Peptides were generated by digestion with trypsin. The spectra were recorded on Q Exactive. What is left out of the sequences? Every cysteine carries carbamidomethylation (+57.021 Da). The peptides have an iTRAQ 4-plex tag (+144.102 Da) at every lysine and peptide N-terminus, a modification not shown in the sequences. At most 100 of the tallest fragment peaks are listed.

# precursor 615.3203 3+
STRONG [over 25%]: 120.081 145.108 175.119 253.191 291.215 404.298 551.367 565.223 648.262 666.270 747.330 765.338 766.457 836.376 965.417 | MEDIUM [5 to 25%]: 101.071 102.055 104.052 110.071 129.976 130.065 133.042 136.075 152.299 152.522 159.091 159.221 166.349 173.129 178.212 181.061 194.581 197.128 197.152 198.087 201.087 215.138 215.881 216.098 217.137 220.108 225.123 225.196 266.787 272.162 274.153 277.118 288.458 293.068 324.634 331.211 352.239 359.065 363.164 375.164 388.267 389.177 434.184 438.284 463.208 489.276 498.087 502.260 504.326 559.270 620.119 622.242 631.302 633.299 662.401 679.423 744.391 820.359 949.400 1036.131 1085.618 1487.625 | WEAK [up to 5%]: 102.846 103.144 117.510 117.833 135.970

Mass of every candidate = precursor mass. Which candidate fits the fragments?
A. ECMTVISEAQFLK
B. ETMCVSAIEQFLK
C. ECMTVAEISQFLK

The answer is ECMTVAEISQFLK, option C.

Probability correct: 0.99
Assigned peaks: {"101.071": "Q immonium", "102.055": "E immonium", "104.052": "M immonium", "120.081": "F immonium", "133.042": "C(cam) immonium", "145.108": "intact tag", "198.087": "internal-SQ-H2O", "201.087": "internal-AE", "216.098": "internal-SQ", "272.162": "internal-TVA", "274.153": "b1+", "291.215": "y1+", "363.164": "internal-SQF", "404.298": "y2+", "434.184": "b2+", "551.367": "y3+", "565.223": "b3+", "648.262": "b4-H2O+", "662.401": "y4-NH3+", "666.270": "b4+", "679.423": "y4+", "747.330": "b5-H2O+", "765.338": "b5+", "766.457": "y5+", "836.376": "b6+", "965.417": "b7+"}